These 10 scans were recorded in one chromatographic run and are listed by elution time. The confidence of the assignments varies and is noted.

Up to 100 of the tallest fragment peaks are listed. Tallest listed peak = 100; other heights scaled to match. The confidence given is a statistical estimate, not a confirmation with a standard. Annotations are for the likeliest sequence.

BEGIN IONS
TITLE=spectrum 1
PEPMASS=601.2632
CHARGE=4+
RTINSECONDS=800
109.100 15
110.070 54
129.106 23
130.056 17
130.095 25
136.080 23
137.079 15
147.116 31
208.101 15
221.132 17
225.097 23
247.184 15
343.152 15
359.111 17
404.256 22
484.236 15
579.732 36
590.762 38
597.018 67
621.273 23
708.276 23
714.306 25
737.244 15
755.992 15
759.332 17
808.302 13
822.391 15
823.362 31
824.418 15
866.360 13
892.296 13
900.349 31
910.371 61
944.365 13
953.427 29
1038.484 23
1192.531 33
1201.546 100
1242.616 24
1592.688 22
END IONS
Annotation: none
Rank 1: unassigned
Measured neutral mass: 2401.024 Da

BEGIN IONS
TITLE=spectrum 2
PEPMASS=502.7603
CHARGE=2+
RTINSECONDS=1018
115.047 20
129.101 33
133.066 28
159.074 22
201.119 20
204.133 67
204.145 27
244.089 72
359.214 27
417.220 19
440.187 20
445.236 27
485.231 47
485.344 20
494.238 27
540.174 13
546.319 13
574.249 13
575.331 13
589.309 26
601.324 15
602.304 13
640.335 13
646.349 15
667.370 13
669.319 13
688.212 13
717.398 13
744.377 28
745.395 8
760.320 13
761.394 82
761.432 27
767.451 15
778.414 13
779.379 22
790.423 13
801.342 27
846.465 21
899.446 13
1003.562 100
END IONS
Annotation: none
Rank 1: no peptide assigned
Measured neutral mass: 1003.506 Da

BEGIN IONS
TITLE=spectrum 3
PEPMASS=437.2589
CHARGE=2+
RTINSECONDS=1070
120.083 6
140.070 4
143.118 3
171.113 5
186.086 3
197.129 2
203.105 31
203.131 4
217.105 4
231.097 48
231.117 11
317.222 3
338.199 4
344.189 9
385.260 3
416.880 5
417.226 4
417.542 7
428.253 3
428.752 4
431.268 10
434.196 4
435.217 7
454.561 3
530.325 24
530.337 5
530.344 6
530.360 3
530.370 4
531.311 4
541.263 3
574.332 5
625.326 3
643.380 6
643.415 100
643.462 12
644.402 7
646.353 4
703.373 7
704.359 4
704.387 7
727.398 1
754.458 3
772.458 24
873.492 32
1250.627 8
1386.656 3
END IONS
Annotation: 317.222: y3+ | 431.268: y4+ | 530.325: y5+ | 643.415: y6+ | 772.458: y7+ | 231.097: b2+ | 344.189: b3+ | 727.398: b7+ | 754.458: y7-H2O+ | 203.105: a2+ | 428.253: precursor-H2O++ | 428.752: precursor-NH3++ | 143.118: GI-CO internal | 171.113: GI internal
Rank 1: TEIVNGIK
Estimated probability: 85%
Other candidates: something unlisted [15%]
Elemental formula: C38H68N10O13
Monoisotopic mass: 872.4967 Da
Measured neutral mass: 872.503 Da

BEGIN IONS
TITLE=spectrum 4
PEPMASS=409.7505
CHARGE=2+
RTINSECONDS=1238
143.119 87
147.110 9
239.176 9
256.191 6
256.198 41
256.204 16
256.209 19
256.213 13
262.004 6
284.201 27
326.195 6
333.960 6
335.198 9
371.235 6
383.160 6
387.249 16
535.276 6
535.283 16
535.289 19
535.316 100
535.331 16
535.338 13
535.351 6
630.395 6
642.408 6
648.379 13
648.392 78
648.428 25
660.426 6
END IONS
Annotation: 335.198: y3+ | 535.316: y5+ | 284.201: b3+ | 630.395: y6-H2O+ | 143.119: a2+ | 256.204: a3+ | 371.235: GLVT internal
Rank 1: LGLVTSTK
Estimated probability: 85%
Other candidates: something unlisted [15%]
Elemental formula: C36H67N9O12
Monoisotopic mass: 817.4909 Da
Measured neutral mass: 817.486 Da

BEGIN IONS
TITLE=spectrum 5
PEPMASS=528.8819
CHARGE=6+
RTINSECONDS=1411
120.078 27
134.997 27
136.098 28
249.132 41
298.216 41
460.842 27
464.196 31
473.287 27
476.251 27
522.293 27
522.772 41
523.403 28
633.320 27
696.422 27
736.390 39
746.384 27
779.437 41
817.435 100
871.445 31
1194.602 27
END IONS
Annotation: none
Rank 1: no peptide assigned
Measured neutral mass: 3167.248 Da

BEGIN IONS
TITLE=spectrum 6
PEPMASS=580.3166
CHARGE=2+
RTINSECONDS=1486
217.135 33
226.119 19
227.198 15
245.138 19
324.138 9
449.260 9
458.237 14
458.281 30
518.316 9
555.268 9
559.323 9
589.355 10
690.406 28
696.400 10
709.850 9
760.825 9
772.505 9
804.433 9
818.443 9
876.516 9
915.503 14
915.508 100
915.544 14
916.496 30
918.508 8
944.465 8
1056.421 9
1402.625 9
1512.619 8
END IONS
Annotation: 518.316: y4+ | 589.355: y5+ | 690.406: y6+ | 818.443: y7+ | 915.508: y8+ | 245.138: b2+ | 449.260: y8-H2O++ | 217.135: a2+ | 226.119: PQ internal
Rank 1: MIPQTAMVIR
Estimated probability: 95%
Elemental formula: C50H90N14O13S2
Monoisotopic mass: 1158.6253 Da
Measured neutral mass: 1158.619 Da

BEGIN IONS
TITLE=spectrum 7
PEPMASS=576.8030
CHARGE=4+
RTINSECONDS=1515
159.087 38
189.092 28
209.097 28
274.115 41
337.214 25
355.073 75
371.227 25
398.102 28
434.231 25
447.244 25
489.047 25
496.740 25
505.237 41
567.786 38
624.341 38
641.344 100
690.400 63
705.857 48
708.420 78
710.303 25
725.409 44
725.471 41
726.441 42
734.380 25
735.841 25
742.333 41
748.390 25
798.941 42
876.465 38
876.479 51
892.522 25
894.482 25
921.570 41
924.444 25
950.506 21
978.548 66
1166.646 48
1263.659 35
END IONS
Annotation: 725.409: y6+ | 921.570: y8+ | 978.548: y9+ | 1166.646: y11+ | 641.344: y12++ | 705.857: y13++ | 708.420: b7+ | 894.482: b8+ | 1263.659: y12-H2O+ | 690.400: b7-H2O+ | 876.479: b8-H2O+ | 274.115: SW internal
Rank 1: VIAHSLSWEDTSGPVTVQLHK
Estimated probability: 90%
Elemental formula: C103H162N28O32
Monoisotopic mass: 2303.1910 Da
Measured neutral mass: 2303.183 Da

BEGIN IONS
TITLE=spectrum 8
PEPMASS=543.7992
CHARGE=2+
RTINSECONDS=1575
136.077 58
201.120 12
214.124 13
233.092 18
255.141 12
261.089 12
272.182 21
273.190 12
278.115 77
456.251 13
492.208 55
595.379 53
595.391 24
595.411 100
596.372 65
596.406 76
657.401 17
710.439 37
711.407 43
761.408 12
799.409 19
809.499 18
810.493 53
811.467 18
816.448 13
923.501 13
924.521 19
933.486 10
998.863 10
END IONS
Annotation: 272.182: y2+ | 595.391: y5+ | 710.439: y6+ | 809.499: y7+ | 923.501: y8+ | 278.115: b2+ | 492.208: b4+ | 255.141: y2-NH3+ | 261.089: b2-NH3+ | 136.077: immonium Y
Rank 1: YNVDPLLPR
Estimated probability: 95%
Elemental formula: C50H79N13O14
Monoisotopic mass: 1085.5869 Da
Measured neutral mass: 1085.584 Da

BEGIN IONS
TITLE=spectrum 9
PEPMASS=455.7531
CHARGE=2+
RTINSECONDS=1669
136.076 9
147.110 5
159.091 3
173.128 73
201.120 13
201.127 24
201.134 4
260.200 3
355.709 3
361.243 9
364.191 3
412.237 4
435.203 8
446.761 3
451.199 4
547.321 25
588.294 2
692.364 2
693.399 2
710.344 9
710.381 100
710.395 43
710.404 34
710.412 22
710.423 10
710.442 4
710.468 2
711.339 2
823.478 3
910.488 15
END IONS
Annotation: 147.110: y1+ | 260.200: y2+ | 361.243: y3+ | 547.321: y4+ | 710.381: y5+ | 355.709: y5++ | 823.478: y6+ | 412.237: y6++ | 201.127: b2+ | 364.191: b3+ | 692.364: y5-H2O+ | 173.128: a2+ | 446.761: precursor-H2O++ | 451.199: YWT internal | 136.076: immonium Y | 159.091: immonium W
Rank 1: SLYWTLK
Estimated probability: 95%
Elemental formula: C45H67N9O11
Monoisotopic mass: 909.4960 Da
Measured neutral mass: 909.492 Da

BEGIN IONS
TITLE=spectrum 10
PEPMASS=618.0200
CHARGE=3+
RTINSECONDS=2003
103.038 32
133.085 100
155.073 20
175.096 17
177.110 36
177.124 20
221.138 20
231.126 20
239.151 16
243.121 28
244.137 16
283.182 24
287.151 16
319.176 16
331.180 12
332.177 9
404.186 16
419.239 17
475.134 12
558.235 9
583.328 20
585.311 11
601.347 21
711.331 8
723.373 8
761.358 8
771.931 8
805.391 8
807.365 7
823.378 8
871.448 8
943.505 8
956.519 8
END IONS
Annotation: none
Rank 1: unknown
Measured neutral mass: 1851.038 Da

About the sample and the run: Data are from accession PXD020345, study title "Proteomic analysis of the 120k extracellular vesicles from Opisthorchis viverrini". Sample: Opisthorchis viverrini. Recorded for this sample: material: 120k extracellular vesicles from adult worm excretory/secretory products; medium: RPMI 1640 with 1% glucose; extract: intravesicular cargo proteins (sonication release); fraction: gel slice 1. Proteolysis: trypsin. Data were collected on TripleTOF 6600.